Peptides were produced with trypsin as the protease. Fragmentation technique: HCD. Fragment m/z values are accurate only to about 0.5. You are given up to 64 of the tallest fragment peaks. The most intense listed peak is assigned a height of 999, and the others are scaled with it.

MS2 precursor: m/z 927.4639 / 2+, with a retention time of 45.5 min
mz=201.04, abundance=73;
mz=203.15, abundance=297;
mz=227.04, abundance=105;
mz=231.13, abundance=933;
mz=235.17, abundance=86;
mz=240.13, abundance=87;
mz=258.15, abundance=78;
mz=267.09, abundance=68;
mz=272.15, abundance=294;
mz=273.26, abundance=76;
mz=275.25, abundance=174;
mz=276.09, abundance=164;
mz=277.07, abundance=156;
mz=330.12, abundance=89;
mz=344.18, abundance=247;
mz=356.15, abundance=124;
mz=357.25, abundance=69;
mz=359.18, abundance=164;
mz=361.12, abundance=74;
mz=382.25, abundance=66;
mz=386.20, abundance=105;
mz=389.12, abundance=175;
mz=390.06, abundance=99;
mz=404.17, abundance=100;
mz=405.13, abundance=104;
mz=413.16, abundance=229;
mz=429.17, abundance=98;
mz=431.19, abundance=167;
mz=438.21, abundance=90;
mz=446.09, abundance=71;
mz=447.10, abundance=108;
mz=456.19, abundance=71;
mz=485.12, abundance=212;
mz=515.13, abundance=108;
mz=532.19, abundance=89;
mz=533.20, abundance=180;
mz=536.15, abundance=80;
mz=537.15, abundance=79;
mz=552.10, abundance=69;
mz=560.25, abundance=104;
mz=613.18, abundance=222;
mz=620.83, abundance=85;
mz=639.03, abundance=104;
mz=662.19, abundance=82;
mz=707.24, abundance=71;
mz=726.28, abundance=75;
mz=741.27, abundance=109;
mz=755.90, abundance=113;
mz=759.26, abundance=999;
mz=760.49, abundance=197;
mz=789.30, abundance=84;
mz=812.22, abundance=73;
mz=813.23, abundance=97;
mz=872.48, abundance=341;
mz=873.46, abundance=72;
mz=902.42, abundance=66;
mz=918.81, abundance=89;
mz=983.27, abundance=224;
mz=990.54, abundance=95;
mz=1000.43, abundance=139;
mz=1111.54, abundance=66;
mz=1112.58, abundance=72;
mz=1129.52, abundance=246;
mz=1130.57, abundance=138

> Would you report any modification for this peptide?
None.

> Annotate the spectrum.
275.25: y2 +KK; 404.17: y3 +E; 533.20: y4 +E; 662.19: y5 +E; 759.26: y6 +P; 872.48: y7 +L; 1000.43: y8 +Q; 1129.52: y9 +E; 639.03: y10++ +F; 755.90: y12++ +SF; 231.13: b2 +TE; 344.18: b3 +L; 431.19: b4 +S; 258.15: y2-NH3; 386.20: y3-H2O; 741.27: y6-H2O; 1111.54: y9-H2O; 1112.58: y9-NH3; 413.16: b4-H2O; 560.25: b5-H2O; 707.24: b6-H2O; 203.15: a2; 873.46: y7 isotope; 1130.57: y9 isotope

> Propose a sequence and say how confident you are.
- TELSFFEQLPEEEKK, probability 0.99

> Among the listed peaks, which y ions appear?
y2, y3, y4, y5, y6, y7, y8, y9, y10 and y12.

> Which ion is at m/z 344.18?
The ion b3 accounts for m/z 344.18: the first 3 residues (TEL), charge 1+.

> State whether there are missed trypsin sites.
The count is 1, after K14.

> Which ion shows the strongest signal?
m/z 759.26 is identified as y6, representing the last 6 residues (PEEEKK), charge 1+.